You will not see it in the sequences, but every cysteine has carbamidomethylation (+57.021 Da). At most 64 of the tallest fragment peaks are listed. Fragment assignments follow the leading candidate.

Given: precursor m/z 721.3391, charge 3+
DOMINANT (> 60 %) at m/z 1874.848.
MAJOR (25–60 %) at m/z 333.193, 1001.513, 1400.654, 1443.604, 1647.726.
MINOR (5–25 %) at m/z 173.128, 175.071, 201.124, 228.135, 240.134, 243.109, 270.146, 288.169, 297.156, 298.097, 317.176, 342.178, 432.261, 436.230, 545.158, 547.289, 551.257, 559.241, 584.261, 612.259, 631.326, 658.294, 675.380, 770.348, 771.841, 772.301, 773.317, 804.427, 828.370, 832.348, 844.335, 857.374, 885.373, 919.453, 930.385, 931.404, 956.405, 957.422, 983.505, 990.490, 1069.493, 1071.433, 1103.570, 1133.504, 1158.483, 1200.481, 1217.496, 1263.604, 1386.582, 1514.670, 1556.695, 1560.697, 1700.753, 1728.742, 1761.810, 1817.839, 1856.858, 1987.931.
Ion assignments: 333.193: y2 +WK; 432.261: y3 +V; 547.289: y4 +D; 675.380: y5 +K; 804.427: y6 +E; 919.453: y7 +D; 990.490: y8 +A; 1103.570: y9 +I; 1263.604: y10 +C; 1400.654: y11 +H; 1560.697: y12 +C; 1647.726: y13 +S; 1817.839: y15 +GL; 1874.848: y16 +G; 1987.931: y17 +L; 175.071: b2 +SS; 771.841: y12-H2O++; 1856.858: y16-H2O; 270.146: b3-H2O; 857.374: b16-NH3++; 173.128: int SL-CO; 201.124: int SL; 228.135: int LGG; 298.097: int CH; 545.158: int SCHC
Peptide candidates:
1) SSLGGLSCHCIADEKDVWK [0.99]
Chemical formula: C91H144N26O31S2
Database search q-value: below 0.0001
Source protein: Enoyl reductase (ER) domain-containing protein (g.21253, A0A1B6H1I6)
Location: 129-147
Order not shown by the fragments: G5-L6, W18-K19

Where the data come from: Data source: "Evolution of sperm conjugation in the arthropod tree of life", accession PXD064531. Experimental condition: organism: Cuerna striata; material: spermatostyles (pooled from several males); extract: SDS-PAGE gel slice, in-gel tryptic digest; fraction: gel slice 3. The proteins underwent trypsin digestion. The peptides were measured on Orbitrap Fusion Lumos.